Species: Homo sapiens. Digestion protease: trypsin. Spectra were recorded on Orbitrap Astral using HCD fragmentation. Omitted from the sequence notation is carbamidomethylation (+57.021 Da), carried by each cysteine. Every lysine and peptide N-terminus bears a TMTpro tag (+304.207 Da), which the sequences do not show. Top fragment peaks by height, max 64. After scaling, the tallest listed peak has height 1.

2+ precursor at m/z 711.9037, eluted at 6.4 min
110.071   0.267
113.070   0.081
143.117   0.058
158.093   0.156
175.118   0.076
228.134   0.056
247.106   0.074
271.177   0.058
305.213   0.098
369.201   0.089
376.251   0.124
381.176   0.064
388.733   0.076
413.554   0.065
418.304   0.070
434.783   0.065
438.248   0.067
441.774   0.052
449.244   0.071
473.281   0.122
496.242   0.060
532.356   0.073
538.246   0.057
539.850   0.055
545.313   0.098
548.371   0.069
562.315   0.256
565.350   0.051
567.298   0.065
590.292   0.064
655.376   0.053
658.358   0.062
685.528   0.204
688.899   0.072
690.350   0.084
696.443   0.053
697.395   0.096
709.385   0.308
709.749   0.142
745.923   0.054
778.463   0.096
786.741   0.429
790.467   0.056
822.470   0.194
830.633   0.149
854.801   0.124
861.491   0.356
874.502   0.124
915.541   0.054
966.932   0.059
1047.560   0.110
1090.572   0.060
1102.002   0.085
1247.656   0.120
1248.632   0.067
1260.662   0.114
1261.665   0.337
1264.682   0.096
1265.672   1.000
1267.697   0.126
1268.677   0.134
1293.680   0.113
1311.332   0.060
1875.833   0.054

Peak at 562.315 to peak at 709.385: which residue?
Between the peaks lies a gap of 147.070, matching phenylalanine (F), for which the residue mass is 147.068.

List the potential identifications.
AADFIQQGIR
How sure: almost certain, 99%

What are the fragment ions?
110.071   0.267 unknown
113.070   0.081 unknown
143.117   0.058 unknown
158.093   0.156 y1-NH3
175.118   0.076 y1
228.134   0.056 unknown
247.106   0.074 unknown
271.177   0.058 y2-NH3
305.213   0.098 whole tag
369.201   0.089 unknown
376.251   0.124 b1
381.176   0.064 unknown
388.733   0.076 unknown
413.554   0.065 unknown
418.304   0.070 unknown
434.783   0.065 unknown
438.248   0.067 unknown
441.774   0.052 unknown
449.244   0.071 unknown
473.281   0.122 y4
496.242   0.060 unknown
532.356   0.073 unknown
538.246   0.057 unknown
539.850   0.055 unknown
545.313   0.098 unknown
548.371   0.069 unknown
562.315   0.256 b3
565.350   0.051 unknown
567.298   0.065 unknown
590.292   0.064 unknown
655.376   0.053 unknown
658.358   0.062 unknown
685.528   0.204 unknown
688.899   0.072 unknown
690.350   0.084 unknown
696.443   0.053 unknown
697.395   0.096 y6-NH3
709.385   0.308 b4
709.749   0.142 unknown
745.923   0.054 unknown
778.463   0.096 unknown
786.741   0.429 unknown
790.467   0.056 unknown
822.470   0.194 b5
830.633   0.149 unknown
854.801   0.124 unknown
861.491   0.356 y7
874.502   0.124 unknown
915.541   0.054 unknown
966.932   0.059 unknown
1047.560   0.110 y9
1090.572   0.060 unknown
1102.002   0.085 unknown
1247.656   0.120 unknown
1248.632   0.067 unknown
1260.662   0.114 unknown
1261.665   0.337 unknown
1264.682   0.096 unknown
1265.672   1.000 unknown
1267.697   0.126 unknown
1268.677   0.134 unknown
1293.680   0.113 unknown
1311.332   0.060 unknown
1875.833   0.054 unknown

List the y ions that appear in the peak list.
y1, y4, y7 and y9.

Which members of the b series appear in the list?
b1, b3, b4 and b5.

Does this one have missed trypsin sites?
No missed cleavages.

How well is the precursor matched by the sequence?
Computed m/z 711.9049, giving -1.6 ppm error.